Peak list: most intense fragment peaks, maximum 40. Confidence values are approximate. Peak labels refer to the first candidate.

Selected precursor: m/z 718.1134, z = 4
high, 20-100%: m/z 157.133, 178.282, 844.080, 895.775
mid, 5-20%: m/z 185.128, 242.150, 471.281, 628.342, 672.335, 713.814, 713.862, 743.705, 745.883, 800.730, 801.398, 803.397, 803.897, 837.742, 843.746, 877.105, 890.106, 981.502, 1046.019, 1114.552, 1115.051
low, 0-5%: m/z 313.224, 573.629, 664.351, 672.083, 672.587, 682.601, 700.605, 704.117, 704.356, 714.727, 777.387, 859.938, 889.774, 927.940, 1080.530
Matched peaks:
895.78 → y25^3
157.13 → a2
844.08 → y23^3 13C
713.86 → p-NH3^4
843.75 → y23^3
185.13 → b2
803.90 → y14^2 13C
803.40 → y14^2
1115.05 → y20^2 13C
672.34 → y25^4 13C
242.15 → b3
745.88 → y13^2
628.34 → y5
471.28 → y8^2
800.73 → y22^3
1114.55 → y20^2
981.50 → y18^2
1046.02 → y19^2
573.63 → y15^3
664.35 → y12^2
859.94 → y15^2
672.59 → y25^4 13C2
672.08 → y25^4
Peptide: AIGVEATHEGSVLDYEAADGKKPLENR
Probability correct: 99%
Calculated mass: 2868.4254 Da | Explained intensity: 73% | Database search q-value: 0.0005 | From protein: Choline dehydrogenase (gbsB, P71017) | Taxon: Bacillus subtilis | Observed mass: 2868.424 Da | Residues the ladder does not order: A1-I2, A6-T7, G10-V12, E16-D19, G20-K22, P23-R27

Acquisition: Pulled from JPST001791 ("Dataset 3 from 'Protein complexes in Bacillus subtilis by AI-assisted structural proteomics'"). The origin of the sample is Bacillus subtilis subsp. subtilis str. 168. Conditions of this sample: strain: 168; material: cells, soluble proteome; treatment: in-cell crosslinking with DSSO; extract: crosslinked peptides enriched by cation exchange and size exclusion chromatography. The digest was prepared with trypsin. Run on Orbitrap Fusion Lumos.